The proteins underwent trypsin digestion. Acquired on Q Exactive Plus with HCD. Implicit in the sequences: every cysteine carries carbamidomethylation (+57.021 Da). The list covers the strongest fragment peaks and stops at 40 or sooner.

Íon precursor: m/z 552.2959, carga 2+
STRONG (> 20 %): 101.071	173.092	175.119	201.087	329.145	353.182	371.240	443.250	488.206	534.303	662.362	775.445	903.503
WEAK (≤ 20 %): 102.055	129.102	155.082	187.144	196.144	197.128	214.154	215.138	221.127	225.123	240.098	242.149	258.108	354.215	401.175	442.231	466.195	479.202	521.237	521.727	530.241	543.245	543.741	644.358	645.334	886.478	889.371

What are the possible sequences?
AEQIQYPVR
Confidence: very high, 99%
Runners-up: n/a

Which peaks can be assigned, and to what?
- 101.071: imm(Q)
- 102.055: imm(E)
- 173.092: a2
- 175.119: y1
- 197.128: int(PV)
- 201.087: b2
- 214.154: int(QI-CO)
- 240.098: int(EQ-H2O)
- 242.149: int(QI)
- 258.108: int(EQ)
- 329.145: b3
- 354.215: y3-NH3
- 371.240: y3
- 442.231: b4
- 534.303: y4
- 645.334: y5-NH3
- 662.362: y5
- 775.445: y6
- 886.478: y7-NH3
- 903.503: y7

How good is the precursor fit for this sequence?
A theoretical m/z of 552.2958 puts the error at +0.1 ppm.

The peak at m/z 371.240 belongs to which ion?
What appears at m/z 371.240 is y3, namely the last 3 residues (PVR), charge 1+.

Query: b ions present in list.
b2, b3 and b4.

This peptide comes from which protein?
Transmembrane 9 superfamily member (AXG93_4003s1310, A0A176W9A5), residues 759 to 767 (other genes whose proteins hold it: 1).